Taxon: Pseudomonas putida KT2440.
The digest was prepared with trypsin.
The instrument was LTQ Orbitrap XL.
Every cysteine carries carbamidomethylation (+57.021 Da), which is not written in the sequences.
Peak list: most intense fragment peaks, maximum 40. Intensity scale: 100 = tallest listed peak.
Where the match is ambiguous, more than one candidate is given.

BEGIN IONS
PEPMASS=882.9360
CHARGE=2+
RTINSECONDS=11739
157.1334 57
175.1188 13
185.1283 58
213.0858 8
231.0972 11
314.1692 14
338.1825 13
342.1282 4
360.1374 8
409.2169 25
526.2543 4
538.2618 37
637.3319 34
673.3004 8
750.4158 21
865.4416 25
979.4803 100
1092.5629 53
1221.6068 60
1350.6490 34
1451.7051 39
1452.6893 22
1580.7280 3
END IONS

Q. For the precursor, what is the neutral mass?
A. First m/z − 1.00728, then × 2: 1763.857 Da.

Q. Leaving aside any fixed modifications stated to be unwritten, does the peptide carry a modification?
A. The answer is no.

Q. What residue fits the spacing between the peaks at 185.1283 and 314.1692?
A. A residue mass of 129.0426, that of glutamate (E), matches the observed gap of 129.0409.

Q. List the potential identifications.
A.
* ALETEEINDIVEAYR (0.99)

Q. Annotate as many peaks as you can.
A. 157.13 -> a2 | 175.12 -> y1 | 185.13 -> b2 | 213.09 -> int. ET-18 | 231.10 -> int. ET | 314.17 -> b3 | 338.18 -> y2 | 342.13 -> int. ETE-18 | 360.14 -> int. ETE | 409.22 -> y3 | 526.25 -> b5-18 | 538.26 -> y4 | 637.33 -> y5 | 673.30 -> b6 | 750.42 -> y6 | 865.44 -> y7 | 979.48 -> y8 | 1092.56 -> y9 | 1221.61 -> y10 | 1350.65 -> y11 | 1451.71 -> y12 | 1580.73 -> y13